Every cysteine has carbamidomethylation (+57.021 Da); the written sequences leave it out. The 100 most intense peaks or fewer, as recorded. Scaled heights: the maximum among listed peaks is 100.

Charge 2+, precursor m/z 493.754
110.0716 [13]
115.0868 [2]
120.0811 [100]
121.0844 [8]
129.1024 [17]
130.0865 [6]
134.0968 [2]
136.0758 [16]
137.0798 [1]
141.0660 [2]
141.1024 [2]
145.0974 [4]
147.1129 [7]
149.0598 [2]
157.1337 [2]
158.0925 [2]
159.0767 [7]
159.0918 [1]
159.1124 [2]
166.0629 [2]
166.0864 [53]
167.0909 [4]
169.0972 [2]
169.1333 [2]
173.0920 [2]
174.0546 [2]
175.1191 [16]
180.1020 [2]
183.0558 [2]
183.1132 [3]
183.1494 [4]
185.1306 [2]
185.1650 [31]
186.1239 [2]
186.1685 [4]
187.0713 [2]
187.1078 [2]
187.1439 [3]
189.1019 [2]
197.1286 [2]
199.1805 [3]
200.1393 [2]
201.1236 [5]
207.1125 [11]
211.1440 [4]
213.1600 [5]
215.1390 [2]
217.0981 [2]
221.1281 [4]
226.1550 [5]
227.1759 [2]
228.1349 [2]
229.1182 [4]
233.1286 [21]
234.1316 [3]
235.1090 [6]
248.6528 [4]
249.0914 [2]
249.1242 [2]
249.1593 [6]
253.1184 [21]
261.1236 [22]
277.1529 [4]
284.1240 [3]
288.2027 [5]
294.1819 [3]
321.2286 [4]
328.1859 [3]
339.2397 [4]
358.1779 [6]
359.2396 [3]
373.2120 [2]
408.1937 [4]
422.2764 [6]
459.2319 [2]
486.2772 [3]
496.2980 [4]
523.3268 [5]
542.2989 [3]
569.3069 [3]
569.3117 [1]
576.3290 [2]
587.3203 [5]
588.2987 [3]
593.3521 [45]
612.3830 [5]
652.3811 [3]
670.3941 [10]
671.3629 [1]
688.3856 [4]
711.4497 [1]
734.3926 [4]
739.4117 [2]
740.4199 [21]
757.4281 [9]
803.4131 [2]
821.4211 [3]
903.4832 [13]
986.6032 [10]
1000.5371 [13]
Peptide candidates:
* KPLM[Oxidation]TFSF [confident]
Modifications: oxidation on M4
Chemical formula: C47H71N9O12S
Bonds covered: 6 of 7
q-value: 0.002
Protein: Glutamate-rich WD repeat-containing protein 1 (LOC118272606, A0A2H1WZA0)
Taxon: Spodoptera frugiperda
Measured neutral mass: 985.493 Da
Specificity: one end was not made by the enzyme
Stretches of unproven order: K1-P2
Assignments: imm F 120.0811, y1 166.0864, y2 253.1184, b6-CH4SO 670.3941, b7-CH4SO 757.4281, imm F iso1 121.0844, int(PLM[Oxidation]) 358.1779, y2-H2O 235.1090, b4-CH4SO 422.2764, b5-CH4SO 523.3268, b5 587.3203, b2 226.1550, b3-H2O 321.2286, y1 iso1 167.0909, b3 339.2397, b6 734.3926, b7 821.4211, b4 486.2772, b7-H2O 803.4131, b5-H2O 569.3117

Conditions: Organisms in this study: Spodoptera frugiperda and Trichoplusia ni. Recorded for this sample: strain: Sf21; material: cells; extract: tryptic peptides, high pH reversed-phase prefractionated; method: MaxQuant Andromeda peak list, HCD FTMS. Proteolysis: trypsin. The peak lists were processed by MaxQuant, which moves fragments of known charge to their 1+ m/z.